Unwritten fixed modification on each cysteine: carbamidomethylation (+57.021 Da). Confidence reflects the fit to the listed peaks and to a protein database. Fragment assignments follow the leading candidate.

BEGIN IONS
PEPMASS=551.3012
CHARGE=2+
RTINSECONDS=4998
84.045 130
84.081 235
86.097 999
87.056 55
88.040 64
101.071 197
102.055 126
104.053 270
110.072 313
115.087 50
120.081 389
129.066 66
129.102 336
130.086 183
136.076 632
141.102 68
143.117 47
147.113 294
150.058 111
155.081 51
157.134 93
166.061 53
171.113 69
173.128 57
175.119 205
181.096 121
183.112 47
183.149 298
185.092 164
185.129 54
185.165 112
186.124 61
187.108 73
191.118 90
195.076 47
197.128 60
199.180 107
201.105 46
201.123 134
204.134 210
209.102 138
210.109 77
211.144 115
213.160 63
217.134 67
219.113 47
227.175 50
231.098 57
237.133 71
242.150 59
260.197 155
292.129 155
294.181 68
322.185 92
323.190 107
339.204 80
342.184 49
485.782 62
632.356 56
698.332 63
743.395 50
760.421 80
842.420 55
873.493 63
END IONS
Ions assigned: y1 at 147.113, y2 at 204.134, y6 at 632.356, y7 at 760.421, y9 2+ at 485.782, b3 at 342.184, y1-H2O at 129.102, y1-NH3 at 130.086, y2-H2O at 186.124, y2-NH3 at 187.108, y7-NH3 at 743.395, a2 at 201.105, internal-PIQ at 339.204, imm(Q-NH3) at 84.045, imm(K-NH3) at 84.081, imm(L/I) at 86.097, imm(D) at 88.040, imm(Q) at 101.071, imm(M) at 104.053
Top candidate: MPIQTDLVGK, probability 0.99
PTMs: none; Chemical formula: C48H84N12O15S; Precursor mass error: -1.9 ppm; Cleavages seen: 5 of 9; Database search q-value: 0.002; Source protein: Fatty acid-binding protein homolog 9 (lbp-9, Q965W1); Location: 16-25; Precursor neutral mass: 1100.588 Da

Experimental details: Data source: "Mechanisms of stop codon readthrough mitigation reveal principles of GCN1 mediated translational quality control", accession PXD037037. Organisms in this study: Caenorhabditis elegans and Homo sapiens. Digestion: trypsin. Instrument: Q Exactive HF; fragmentation: HCD.